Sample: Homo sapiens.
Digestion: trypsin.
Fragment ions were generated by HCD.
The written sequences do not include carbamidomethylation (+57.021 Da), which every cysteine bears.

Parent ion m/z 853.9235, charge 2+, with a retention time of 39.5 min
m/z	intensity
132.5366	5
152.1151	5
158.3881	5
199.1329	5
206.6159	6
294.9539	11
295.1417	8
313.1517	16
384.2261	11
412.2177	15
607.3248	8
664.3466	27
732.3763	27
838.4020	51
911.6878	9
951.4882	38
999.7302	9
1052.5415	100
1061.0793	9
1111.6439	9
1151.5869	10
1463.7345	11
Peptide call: N(deam)QPTNVTLSSGFVADR
Est. probability: 50%
Lower-ranked matches: NQ(deam)PTNVTLSSGFVADR, 35%
The fragments leave the site open.
Protein match: Ribonucleases P/MRP protein subunit POP1 (POP1, Q99575) | Protein positions: 15-30 | Measured neutral mass: 1705.832 Da
Annotated peaks for the leading candidate:
mz,ion
1052.5415,y10
838.4020,y8
951.4882,y9
732.3763,y14 2+
664.3466,y6
313.1517,a3
412.2177,int. PTNV
1463.7345,y14
1151.5869,y11
607.3248,y5